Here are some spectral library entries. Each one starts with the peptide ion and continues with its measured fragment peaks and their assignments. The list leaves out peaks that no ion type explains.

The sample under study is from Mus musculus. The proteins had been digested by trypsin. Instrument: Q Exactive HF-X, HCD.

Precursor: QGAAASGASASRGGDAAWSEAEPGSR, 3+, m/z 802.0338
168.077 : 84 b2-H2O
175.119 : 112 y1
186.087 : 166 b2
200.103 : 82 y4-NH3²⁺
239.114 : 71 b3-H2O
240.097 : 164 b3-NH3
257.124 : 290 b3
310.150 : 94 b4-H2O
311.134 : 435 b4-NH3
328.161 : 107 b4
382.172 : 183 b5-NH3
399.198 : 119 b5
416.225 : 475 y4
469.202 : 64 b6-NH3
545.267 : 72 y5
613.777 : 54 b15-H2O²⁺
614.283 : 64 b8
616.304 : 188 y6
745.346 : 122 y7
796.029 : 887 precursor-H2O³⁺
832.379 : 367 y8
895.906 : 218 y18²⁺
959.936 : 553 y20²⁺
1003.451 : 999 y21²⁺
1038.970 : 528 y22²⁺
1110.011 : 170 y24²⁺
1138.521 : 141 y25²⁺
1160.534 : 175 y11
1369.605 : 112 b17-NH3
Est. probability: 99%